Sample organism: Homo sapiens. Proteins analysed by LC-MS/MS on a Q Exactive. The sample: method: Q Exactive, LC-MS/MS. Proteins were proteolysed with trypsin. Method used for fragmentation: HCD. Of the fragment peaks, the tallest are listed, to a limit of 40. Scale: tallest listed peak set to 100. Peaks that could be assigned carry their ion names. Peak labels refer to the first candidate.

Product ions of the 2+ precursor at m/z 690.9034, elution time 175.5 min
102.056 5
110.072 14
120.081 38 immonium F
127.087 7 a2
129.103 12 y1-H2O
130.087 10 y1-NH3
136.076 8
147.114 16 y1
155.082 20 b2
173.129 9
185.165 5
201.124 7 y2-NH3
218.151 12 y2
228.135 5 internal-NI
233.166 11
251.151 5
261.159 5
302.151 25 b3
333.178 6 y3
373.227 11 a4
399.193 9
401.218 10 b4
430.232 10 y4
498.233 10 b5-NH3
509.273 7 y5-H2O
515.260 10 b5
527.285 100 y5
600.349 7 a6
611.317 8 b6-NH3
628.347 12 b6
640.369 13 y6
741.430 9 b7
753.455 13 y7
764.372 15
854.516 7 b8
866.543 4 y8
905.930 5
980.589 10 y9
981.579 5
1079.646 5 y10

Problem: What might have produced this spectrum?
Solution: PGFVNILLPPDAK
Confidence in the match: 99%

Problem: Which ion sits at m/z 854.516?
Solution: The peak at m/z 854.516 comes from b8, that is, the first 8 residues (PGFVNILL), charge 1+.

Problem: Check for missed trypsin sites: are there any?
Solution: The peptide contains none.

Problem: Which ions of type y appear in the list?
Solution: y1, y2, y3, y4, y5, y6, y7, y8, y9 and y10.

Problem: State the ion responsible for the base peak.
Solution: m/z 527.285 is identified as y5, representing the last 5 residues (PPDAK), charge 1+.